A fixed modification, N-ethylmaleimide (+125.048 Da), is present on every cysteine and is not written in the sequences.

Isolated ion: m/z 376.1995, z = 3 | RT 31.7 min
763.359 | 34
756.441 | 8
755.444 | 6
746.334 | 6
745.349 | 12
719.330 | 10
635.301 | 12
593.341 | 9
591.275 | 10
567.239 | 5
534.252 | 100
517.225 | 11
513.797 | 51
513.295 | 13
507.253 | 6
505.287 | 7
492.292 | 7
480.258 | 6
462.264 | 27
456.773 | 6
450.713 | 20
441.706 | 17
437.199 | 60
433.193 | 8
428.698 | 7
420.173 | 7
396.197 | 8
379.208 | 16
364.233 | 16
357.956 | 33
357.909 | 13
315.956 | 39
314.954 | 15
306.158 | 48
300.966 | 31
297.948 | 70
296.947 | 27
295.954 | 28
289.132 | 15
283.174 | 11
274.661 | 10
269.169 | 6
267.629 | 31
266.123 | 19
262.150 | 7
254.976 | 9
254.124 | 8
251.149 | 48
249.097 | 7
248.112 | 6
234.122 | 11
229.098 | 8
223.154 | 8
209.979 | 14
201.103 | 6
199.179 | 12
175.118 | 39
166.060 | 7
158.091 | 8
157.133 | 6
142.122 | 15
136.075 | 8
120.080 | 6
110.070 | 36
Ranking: {"LLHQTPMMR": "weak, 50%", "LIHQTPMMR": "weak, 50%"}
Neutral mass: 1125.577 Da
Assigned peaks, taking the likeliest candidate: immonium H = 110.07, y1-NH3 = 158.09, y1 = 175.12, a2 = 199.18, internal PM-CO = 201.10, internal LH-CO = 223.15, internal PM = 229.10, internal LH = 251.15, internal HQ = 266.12, y4++ = 267.63, y2-NH3 = 289.13, y2 = 306.16, b3 = 364.23, internal LHQ = 379.21, y3-NH3 = 420.17, y3 = 437.20, y7-H2O++ = 441.71, y7++ = 450.71, internal LHQT = 480.26, b4 = 492.29, y8++ = 507.25, y4-NH3 = 517.23, y4 = 534.25, b5 = 593.34, y5 = 635.30, y6-H2O = 745.35, y6-NH3 = 746.33, y6 = 763.36

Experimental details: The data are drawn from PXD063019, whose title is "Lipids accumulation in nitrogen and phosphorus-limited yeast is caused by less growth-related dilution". Species listed for the study: Yarrowia lipolytica and Rhodotorula toruloides. Experimental condition: strain: IFO0880; material: cells; method: label-free data-dependent acquisition, Orbitrap Fusion Lumos. The digesting enzyme was trypsin. Precursors were fragmented using HCD.